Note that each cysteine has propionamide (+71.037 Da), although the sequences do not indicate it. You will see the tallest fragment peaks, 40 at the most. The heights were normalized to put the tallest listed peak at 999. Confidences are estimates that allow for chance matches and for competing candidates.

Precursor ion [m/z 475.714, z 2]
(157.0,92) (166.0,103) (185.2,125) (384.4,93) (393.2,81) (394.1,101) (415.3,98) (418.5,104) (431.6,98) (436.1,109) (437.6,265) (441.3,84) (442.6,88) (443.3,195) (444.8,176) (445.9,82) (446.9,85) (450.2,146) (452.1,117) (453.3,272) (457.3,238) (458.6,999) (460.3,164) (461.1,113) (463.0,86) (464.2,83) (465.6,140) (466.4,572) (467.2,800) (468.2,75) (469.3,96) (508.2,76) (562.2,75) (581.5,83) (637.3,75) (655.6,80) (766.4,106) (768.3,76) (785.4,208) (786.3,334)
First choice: AIEENNNF
Probability correct: 80%
Alternative assignments: ALEENNNF 15%
The I/L forms fit the peaks equally well.
Marked peaks (first sequence):
157.0,a2+
166.0,y1+
185.2,b2+
394.1,y3+
443.3,b4+
467.2,precursor-H2O++
508.2,y4+
637.3,y5+
766.4,y6+
768.3,b7-NH3+
785.4,b7+

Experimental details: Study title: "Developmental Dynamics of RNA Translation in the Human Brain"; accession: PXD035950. This sample is of Homo sapiens origin. Sample conditions: material: neurons. Protease for the digest: trypsin. Spectra were acquired by CID fragmentation; the instrument was LTQ Orbitrap Velos. Low-resolution MS/MS; allow 0.5 m/z on fragment masses.